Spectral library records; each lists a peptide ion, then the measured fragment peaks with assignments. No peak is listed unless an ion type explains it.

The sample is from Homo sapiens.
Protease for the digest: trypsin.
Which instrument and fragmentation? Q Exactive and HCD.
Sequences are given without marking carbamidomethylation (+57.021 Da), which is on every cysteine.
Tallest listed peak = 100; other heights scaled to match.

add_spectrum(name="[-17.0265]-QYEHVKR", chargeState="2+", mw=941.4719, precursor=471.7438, peakList=[
    (102.055, 26, "Imm-E"),
    (110.071, 72, "Imm-H"),
    (112.087, 16, "Imm-R-NH3"),
    (136.075, 15, "Imm-Y"),
    (158.092, 11, "y1-NH3"),
    (175.119, 100, "y1"),
    (209.139, 5, "HV-CO internal"),
    (237.135, 9, "HV internal"),
    (247.107, 39, "a2"),
    (249.098, 8, "EH-H2O internal"),
    (267.108, 9, "EH internal"),
    (270.174, 76, "y4(2+)"),
    (275.103, 7, "b2"),
    (286.186, 8, "y2-NH3"),
    (303.214, 71, "y2"),
    (325.690, 19, "y5-H2O(2+)"),
    (334.695, 9, "y5(2+)"),
    (385.255, 6, "y3-NH3"),
    (402.282, 89, "y3"),
    (416.226, 5, "y6(2+)"),
    (462.738, 20, "parent-H2O(2+)"),
    (513.209, 45, "a4"),
    (522.314, 4, "y4-NH3"),
    (523.194, 4, "b4-H2O"),
    (539.340, 54, "y4"),
    (541.203, 69, "b4"),
    (612.276, 13, "a5"),
    (640.271, 16, "b5"),
    (650.373, 5, "y5-H2O"),
    (668.383, 19, "y5"),
    (768.365, 6, "b6")
])
Certainty: very strong, 99%

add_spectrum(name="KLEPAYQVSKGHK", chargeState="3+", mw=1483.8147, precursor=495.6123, peakList=[
    (101.071, 23, "Imm-Q"),
    (101.108, 10, "a1"),
    (110.071, 17, "Imm-H"),
    (129.102, 100, "y1-H2O"),
    (130.086, 14, "y1-NH3"),
    (136.076, 99, "Imm-Y"),
    (141.102, 12, "PA-CO internal"),
    (147.113, 21, "y1"),
    (169.097, 22, "PA internal"),
    (195.088, 11, "GH internal"),
    (225.160, 7, "b2-NH3"),
    (266.161, 8, "y2-H2O"),
    (284.172, 10, "y2"),
    (292.129, 14, "YQ internal"),
    (323.182, 11, "y3-H2O"),
    (332.161, 13, "PAY internal"),
    (341.193, 21, "y3"),
    (353.218, 12, "b3-H2O"),
    (354.200, 10, "b3-NH3"),
    (371.228, 22, "b3"),
    (410.215, 12, "SKGH internal"),
    (460.219, 16, "PAYQ internal"),
    (469.288, 11, "y4"),
    (509.281, 14, "y9(2+)"),
    (522.292, 11, "b5-NH3"),
    (538.309, 19, "y5-H2O"),
    (539.318, 58, "b5"),
    (548.799, 14, "y10-H2O(2+)"),
    (556.319, 57, "y5"),
    (557.803, 44, "y10(2+)"),
    (613.319, 23, "y11-H2O(2+)"),
    (637.381, 12, "y6-H2O"),
    (655.388, 47, "y6"),
    (678.866, 10, "y12(2+)"),
    (702.381, 28, "b6"),
    (765.436, 7, "y7-H2O"),
    (766.422, 19, "y7-NH3"),
    (783.445, 18, "y7"),
    (830.438, 18, "b7"),
    (946.510, 19, "y8"),
    (1017.551, 8, "y9"),
    (1114.603, 12, "y10")
])
Certainty: very strong, 99%

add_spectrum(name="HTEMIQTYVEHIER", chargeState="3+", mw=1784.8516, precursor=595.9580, peakList=[
    (101.071, 20, "Imm-Q"),
    (102.055, 6, "Imm-E"),
    (104.053, 7, "Imm-M"),
    (110.071, 100, "Imm-H"),
    (136.076, 73, "Imm-Y"),
    (175.119, 29, "y1"),
    (223.155, 5, "HI-CO internal"),
    (231.098, 15, "TE internal"),
    (239.114, 22, "b2"),
    (242.150, 5, "IQ internal"),
    (249.098, 7, "EH-H2O internal"),
    (251.151, 9, "HI internal"),
    (267.109, 6, "EH internal"),
    (277.656, 20, "y4(2+)"),
    (304.161, 12, "y2"),
    (333.171, 6, "y5-H2O(2+)"),
    (362.138, 10, "TEM internal"),
    (368.156, 12, "b3"),
    (370.672, 5, "b6(2+)"),
    (391.712, 7, "y6(2+)"),
    (412.193, 7, "b7-H2O(2+)"),
    (417.245, 21, "y3"),
    (473.243, 6, "y7(2+)"),
    (481.186, 9, "b4-H2O"),
    (499.196, 38, "b4"),
    (554.304, 50, "y4"),
    (579.286, 8, "y9-NH3(2+)"),
    (584.284, 10, "a5"),
    (594.270, 12, "b5-H2O"),
    (612.280, 35, "b5"),
    (665.336, 8, "y5-H2O"),
    (683.346, 68, "y5"),
    (722.326, 7, "b6-H2O"),
    (740.337, 19, "b6"),
    (782.414, 64, "y6"),
    (823.374, 24, "b7-H2O"),
    (841.386, 13, "b7"),
    (945.477, 38, "y7"),
    (986.435, 8, "b8-H2O"),
    (1004.443, 6, "b8"),
    (1046.525, 43, "y8"),
    (1157.562, 10, "y9-NH3"),
    (1174.582, 18, "y9")
])
Certainty: very strong, 99%

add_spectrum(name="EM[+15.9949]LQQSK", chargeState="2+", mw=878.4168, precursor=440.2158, peakList=[
    (101.071, 7, "Imm-Q"),
    (102.055, 8, "a1"),
    (129.102, 19, "y1-H2O"),
    (130.086, 9, "y1-NH3"),
    (147.113, 15, "y1"),
    (198.087, 2, "QS-H2O internal"),
    (213.087, 14, "b2-CH4SO"),
    (216.097, 3, "QS internal"),
    (216.134, 8, "y2-H2O"),
    (234.145, 38, "y2"),
    (242.150, 20, "LQ internal"),
    (259.074, 86, "b2-H2O"),
    (277.086, 12, "b2"),
    (302.176, 2, "y5(2+)"),
    (343.695, 6, "y6-CH4SO(2+)"),
    (344.192, 28, "y3-H2O"),
    (345.177, 37, "y3-NH3"),
    (362.203, 34, "y3"),
    (367.181, 2, "y6-NH3(2+)"),
    (370.208, 6, "LQQ internal"),
    (372.158, 18, "b3-H2O"),
    (375.693, 2, "y6(2+)"),
    (389.184, 8, "M[+15.9949]LQ internal"),
    (408.218, 2, "parent-CH4SO(2+)"),
    (472.251, 23, "y4-H2O"),
    (473.234, 51, "y4-NH3"),
    (490.261, 34, "y4"),
    (585.334, 2, "y5-H2O"),
    (586.316, 15, "y5-NH3"),
    (603.345, 100, "y5"),
    (628.273, 2, "b5-H2O"),
    (686.380, 3, "y6-CH4SO"),
    (750.377, 3, "y6")
])
Certainty: very strong, 99%